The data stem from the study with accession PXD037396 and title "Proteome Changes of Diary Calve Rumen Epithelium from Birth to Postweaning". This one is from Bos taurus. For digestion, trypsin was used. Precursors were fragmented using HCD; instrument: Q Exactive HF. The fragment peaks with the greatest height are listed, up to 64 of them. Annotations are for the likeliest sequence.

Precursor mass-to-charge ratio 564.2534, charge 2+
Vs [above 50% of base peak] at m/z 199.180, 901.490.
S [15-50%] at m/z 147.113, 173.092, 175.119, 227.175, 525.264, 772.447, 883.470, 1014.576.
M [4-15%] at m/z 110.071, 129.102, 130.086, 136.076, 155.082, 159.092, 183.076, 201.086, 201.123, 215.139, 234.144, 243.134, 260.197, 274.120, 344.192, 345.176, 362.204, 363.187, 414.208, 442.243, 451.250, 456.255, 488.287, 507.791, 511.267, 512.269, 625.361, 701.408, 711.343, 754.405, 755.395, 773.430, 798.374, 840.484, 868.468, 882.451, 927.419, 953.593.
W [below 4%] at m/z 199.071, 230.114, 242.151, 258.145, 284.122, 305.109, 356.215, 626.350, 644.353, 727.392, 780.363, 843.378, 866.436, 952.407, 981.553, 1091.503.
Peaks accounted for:
| m/z | ion |
|---|---|
| 147.113 | y1 +K |
| 234.144 | y2 +S |
| 362.204 | y3 +Q |
| 525.264 | y4 +Y |
| 711.343 | y5 +W |
| 798.374 | y6 +S |
| 927.419 | y7 +E |
| 201.086 | b2 +EA |
| 129.102 | y1-H2O |
| 130.086 | y1-NH3 |
| 344.192 | y3-H2O |
| 345.176 | y3-NH3 |
| 780.363 | y6-H2O |
| 183.076 | b2-H2O |
| 173.092 | a2 |
| 136.076 | immonium Y |
| 159.092 | immonium W |
Proposed peptides:
1. EAESWYQSK - 99%
Mods: none; Molecular formula: C50H70N12O18; Precursor error: -0.8 ppm; Matched intensity: 23%; Backbone bonds with an ion: 7 of 8; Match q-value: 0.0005; Measured neutral mass: 1126.492 Da; Peptide ends: one end was not made by the enzyme; Order taken from the database: E1-A2